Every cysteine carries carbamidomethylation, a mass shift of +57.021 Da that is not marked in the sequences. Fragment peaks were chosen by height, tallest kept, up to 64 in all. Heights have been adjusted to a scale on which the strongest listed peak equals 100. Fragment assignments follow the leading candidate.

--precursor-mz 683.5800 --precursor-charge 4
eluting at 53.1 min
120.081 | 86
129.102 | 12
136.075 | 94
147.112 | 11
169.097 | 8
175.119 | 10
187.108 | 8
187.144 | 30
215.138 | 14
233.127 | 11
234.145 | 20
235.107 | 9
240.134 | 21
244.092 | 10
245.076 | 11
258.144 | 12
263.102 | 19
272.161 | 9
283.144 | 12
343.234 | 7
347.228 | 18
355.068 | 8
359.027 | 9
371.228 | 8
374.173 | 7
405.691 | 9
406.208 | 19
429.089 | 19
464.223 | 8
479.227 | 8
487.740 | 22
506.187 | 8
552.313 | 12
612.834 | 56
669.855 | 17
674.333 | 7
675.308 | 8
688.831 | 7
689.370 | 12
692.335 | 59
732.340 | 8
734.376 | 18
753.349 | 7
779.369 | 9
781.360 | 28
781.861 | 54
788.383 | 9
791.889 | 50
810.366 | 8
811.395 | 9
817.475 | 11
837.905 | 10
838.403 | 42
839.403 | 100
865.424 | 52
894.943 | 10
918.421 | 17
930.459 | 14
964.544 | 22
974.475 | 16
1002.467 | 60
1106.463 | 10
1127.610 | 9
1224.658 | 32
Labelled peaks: 147.112 is y1 +K | 234.145 is y2 +S | 347.228 is y3 +L | 817.475 is y7 | 964.544 is y8 +F | 1127.610 is y9 +Y | 1224.658 is y10 +P | 612.834 is y10^2 | 669.855 is y11^2 +N | 734.376 is y12^2 +E | 791.889 is y13^2 +D | 865.424 is y14^2 +F | 464.223 is b4 | 692.335 is b6 +ID | 839.403 is b7 +F | 1002.467 is b8 +Y | 129.102 is y1-H2O | 215.138 is y4-NH3^2 | 675.308 is b6-NH3 | 974.475 is a8 | 235.107 is internal DF-CO | 244.092 is internal EN | 245.076 is internal DE | 263.102 is internal DF | 506.187 is internal FDEN | 779.369 is internal PYFENK | 120.081 is imm. F | 136.075 is imm. Y
Possible identities: {"SGYRIDFYFDENPYFENKVLSK": 0.99}
Modified residues: none | Formula: C128H179N29O38 | Error: -2.1 ppm | Backbone bonds with an ion: 14 of 21 | Organism: Homo sapiens | Observed mass: 2730.291 Da | Order not shown by the fragments: S1-R4, I5-D6, E16-V19

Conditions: Sample source (organism): Homo sapiens. Protease used: trypsin. The technique used to fragment the peptides was HCD.